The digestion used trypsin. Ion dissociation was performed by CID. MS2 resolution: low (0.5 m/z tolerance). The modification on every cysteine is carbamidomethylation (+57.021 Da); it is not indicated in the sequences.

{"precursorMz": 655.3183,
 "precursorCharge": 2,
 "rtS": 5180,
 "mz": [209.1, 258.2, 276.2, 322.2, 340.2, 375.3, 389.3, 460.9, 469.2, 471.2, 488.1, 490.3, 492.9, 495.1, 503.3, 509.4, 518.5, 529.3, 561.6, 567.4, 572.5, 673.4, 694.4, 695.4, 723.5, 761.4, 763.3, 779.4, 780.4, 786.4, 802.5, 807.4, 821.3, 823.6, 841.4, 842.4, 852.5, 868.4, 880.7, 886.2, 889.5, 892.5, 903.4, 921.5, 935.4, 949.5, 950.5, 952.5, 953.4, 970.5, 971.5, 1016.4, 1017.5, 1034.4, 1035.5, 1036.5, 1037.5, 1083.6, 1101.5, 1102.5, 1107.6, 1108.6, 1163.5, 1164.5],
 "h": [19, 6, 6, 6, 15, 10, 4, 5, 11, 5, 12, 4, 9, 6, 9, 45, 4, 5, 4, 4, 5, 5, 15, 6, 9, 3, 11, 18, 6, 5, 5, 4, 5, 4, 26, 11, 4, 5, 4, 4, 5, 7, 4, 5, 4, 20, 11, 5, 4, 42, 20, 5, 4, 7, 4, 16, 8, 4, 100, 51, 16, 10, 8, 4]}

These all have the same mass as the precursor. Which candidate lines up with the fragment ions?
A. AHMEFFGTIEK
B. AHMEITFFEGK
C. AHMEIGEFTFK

AHMEFFGTIEK, candidate A. b and y ions with a match: 15 for A, 7 for B and 8 for C.

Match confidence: 0.99
Identified fragments: 209.1 (b2), 258.2 (y2-18), 276.2 (y2), 322.2 (b3-18), 340.2 (b3), 389.3 (y3), 469.2 (b4), 490.3 (y4), 529.3 (y5-18), 694.4 (y6), 695.4 (y6 isotope), 763.3 (b6), 841.4 (y7), 842.4 (y7 isotope), 903.4 (b8-18), 921.5 (b8), 952.5 (y8-18), 970.5 (y8), 971.5 (y8 isotope), 1016.4 (b9-18), 1034.4 (b9), 1035.5 (b9 isotope), 1083.6 (y9-18), 1101.5 (y9), 1102.5 (y9 isotope), 1163.5 (b10), 1164.5 (b10 isotope)